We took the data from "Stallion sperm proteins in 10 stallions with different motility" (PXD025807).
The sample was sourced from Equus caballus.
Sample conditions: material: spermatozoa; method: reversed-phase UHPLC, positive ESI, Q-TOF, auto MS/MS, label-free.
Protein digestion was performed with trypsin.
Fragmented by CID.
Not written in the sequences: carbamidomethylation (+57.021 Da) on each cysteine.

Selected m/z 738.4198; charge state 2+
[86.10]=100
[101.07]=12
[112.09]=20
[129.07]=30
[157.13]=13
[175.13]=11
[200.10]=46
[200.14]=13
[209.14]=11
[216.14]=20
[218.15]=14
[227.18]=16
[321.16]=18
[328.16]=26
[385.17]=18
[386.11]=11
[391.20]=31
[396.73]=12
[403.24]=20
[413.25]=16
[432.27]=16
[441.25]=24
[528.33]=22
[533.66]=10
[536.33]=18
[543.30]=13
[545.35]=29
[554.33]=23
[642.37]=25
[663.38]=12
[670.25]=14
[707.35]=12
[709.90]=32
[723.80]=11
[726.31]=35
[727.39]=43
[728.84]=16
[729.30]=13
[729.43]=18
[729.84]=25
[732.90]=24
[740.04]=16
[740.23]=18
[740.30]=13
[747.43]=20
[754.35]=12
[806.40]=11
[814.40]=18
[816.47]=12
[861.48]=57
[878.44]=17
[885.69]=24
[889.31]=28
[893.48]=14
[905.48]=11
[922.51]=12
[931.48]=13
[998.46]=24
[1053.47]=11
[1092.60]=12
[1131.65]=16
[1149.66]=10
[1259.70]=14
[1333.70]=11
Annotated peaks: 432.27 y(3), 545.35 y(4), 922.51 y(7), 709.90 y(13)^2, 129.07 b(2), 200.10 b(3), 328.16 b(5), 441.25 b(6), 554.33 b(7), 816.47 b(9), 931.48 b(10), 528.33 y(4)-17, 642.37 y(5)-18, 905.48 y(7)-17, 1131.65 y(9)-17, 1259.70 y(11)-17, 101.07 a(2), 413.25 a(6), 729.43 precursor-18^2, 86.10 immonium L/I, 112.09 immonium R-17
Candidates: {"GAAGALLVYDITRR": "very strong, 99%"}
Modifications: none
Formula: C65H110N20O19
Theoretical neutral mass: 1474.8256 Da
Error: -0.4 ppm
Explained intensity: 40%
Backbone bonds with an ion: 9 of 13
Precursor neutral mass: 1474.825 Da